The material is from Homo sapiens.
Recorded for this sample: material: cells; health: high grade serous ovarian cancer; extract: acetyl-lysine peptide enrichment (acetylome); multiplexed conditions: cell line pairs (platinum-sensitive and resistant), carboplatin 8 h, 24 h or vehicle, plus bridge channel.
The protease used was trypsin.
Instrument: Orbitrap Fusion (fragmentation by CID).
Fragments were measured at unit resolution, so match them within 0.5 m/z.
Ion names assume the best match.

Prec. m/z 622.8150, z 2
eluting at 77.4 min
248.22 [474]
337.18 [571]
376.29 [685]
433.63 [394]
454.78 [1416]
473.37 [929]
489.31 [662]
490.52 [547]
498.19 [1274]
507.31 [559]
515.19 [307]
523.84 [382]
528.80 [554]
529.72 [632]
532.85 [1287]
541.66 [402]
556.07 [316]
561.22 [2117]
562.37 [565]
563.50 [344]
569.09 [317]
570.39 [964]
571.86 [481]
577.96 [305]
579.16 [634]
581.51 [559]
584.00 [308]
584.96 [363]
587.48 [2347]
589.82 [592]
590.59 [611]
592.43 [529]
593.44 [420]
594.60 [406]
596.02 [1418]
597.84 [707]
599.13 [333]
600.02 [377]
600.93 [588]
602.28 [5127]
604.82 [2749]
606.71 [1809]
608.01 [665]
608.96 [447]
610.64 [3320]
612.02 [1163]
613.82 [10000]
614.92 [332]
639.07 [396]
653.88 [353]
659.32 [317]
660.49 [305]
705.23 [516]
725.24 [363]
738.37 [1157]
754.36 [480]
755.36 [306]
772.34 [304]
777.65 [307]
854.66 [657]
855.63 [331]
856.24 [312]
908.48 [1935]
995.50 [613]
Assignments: y(4) (337.18), y(5) (507.31), b(4) (738.37), b(5) (908.48), b(5)²⁺ (454.78), b(6) (995.50), b(6)²⁺ (498.19), b(8)²⁺ (570.39), precursor-H2O²⁺ (613.82)
Potential peptides:
1. [TMT6plex]-MMFVK[Acetyl]SSGS (0.98)
Mods: a TMT 6/10/11-plex tag on the N-terminus and acetylation on K5
Elemental formula: C51[13C]4H90N11[15N]O16S2
Precursor mass error: +0.9 ppm
Backbone bonds with an ion: 4 of 8
Protein's organism: Homo sapiens
Precursor neutral mass: 1243.615 Da
Residues whose order the peaks leave open: M1-V4, S7-G8